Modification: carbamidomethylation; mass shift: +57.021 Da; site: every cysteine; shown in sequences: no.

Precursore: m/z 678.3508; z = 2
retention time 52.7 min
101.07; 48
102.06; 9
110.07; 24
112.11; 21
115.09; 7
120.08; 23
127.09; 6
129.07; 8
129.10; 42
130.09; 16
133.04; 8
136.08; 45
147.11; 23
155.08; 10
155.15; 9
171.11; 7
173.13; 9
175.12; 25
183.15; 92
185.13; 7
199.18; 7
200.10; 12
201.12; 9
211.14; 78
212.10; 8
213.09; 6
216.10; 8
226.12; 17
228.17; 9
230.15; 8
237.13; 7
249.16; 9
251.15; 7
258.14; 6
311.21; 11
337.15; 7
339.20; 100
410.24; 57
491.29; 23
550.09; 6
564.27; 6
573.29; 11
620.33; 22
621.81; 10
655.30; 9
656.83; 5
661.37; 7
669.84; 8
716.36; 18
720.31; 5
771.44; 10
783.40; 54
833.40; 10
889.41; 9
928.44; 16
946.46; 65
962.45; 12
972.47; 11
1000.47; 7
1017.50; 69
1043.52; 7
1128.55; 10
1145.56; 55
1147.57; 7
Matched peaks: y1 +K at 147.11, y4 +STR at 491.29, y5 +E at 620.33, y6 +Y at 783.40, y7 +Y at 946.46, y8 +A at 1017.50, y9 +Q at 1145.56, y9 2+ at 573.29, b2 +(+26.02)-LA at 211.14, b3 +Q at 339.20, b4 +A at 410.24, y1-H2O at 129.10, y1-NH3 at 130.09, y7-H2O at 928.44, y8-NH3 at 1000.47, y9-H2O 2+ at 564.27, a1 at 112.11, a2 at 183.15, a3 at 311.21, p-NH3 2+ at 669.84, int AQ at 200.10, immonium Q at 101.07, immonium E at 102.06, immonium Y at 136.08
Call: (+26.02)-LAQAYYESTRK
Confidence: 0.75
Next best: n/a
Observed mass: 1354.687 Da

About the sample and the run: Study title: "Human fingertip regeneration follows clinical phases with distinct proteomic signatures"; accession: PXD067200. Species of origin: Homo sapiens. The proteins were cleaved with trypsin. Note that the instrument was Q Exactive HF.